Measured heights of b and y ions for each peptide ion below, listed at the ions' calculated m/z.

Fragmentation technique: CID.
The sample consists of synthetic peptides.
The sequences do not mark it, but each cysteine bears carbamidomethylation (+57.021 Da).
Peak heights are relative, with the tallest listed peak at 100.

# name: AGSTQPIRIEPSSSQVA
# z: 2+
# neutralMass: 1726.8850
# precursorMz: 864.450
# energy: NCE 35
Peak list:
445.20(3) b5
619.33(1) b12^2+
655.34(3) b7
662.85(2) b13^2+
675.33(36) y7
706.38(4) y13^2+
756.90(2) y14^2+
770.39(32) b15^2+
800.42(2) y15^2+
804.37(4) y8
811.44(28) b8
819.93(100) b16^2+
828.93(2) y16^2+
917.46(2) y9
924.53(9) b9
1053.57(52) b10
1073.56(7) y10
1150.62(2) b11
1237.65(3) b12
1283.70(14) y12
1324.69(3) b13
1411.72(4) b14

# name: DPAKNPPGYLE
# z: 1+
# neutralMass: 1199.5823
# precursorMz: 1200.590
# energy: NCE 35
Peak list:
526.26(2) b5
578.28(5) y5
675.33(85) y6
789.38(14) y7
917.47(10) y8
940.45(7) b9
988.51(11) y9
1053.54(11) b10
1085.56(100) y10

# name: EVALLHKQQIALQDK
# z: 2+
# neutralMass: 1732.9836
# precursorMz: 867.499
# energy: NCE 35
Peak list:
262.14(6) y2
300.16(9) b3
390.20(9) y3
396.24(3) b7^2+
413.24(12) b4
503.28(18) y4
526.32(9) b5
574.32(44) y5
604.84(18) y10^2+
616.36(3) b11^2+
661.38(21) y11^2+
663.38(24) b6
672.90(12) b12^2+
687.40(12) y6
717.92(12) y12^2+
736.93(12) b13^2+
753.44(35) y13^2+
791.48(24) b7
794.45(100) b14^2+
802.98(50) y14^2+
815.46(12) y7
919.54(12) b8
943.52(38) y8
1047.59(15) b9
1071.62(50) y9
1160.68(24) b10
1208.67(71) y10
1231.72(24) b11
1321.76(15) y11
1344.80(21) b12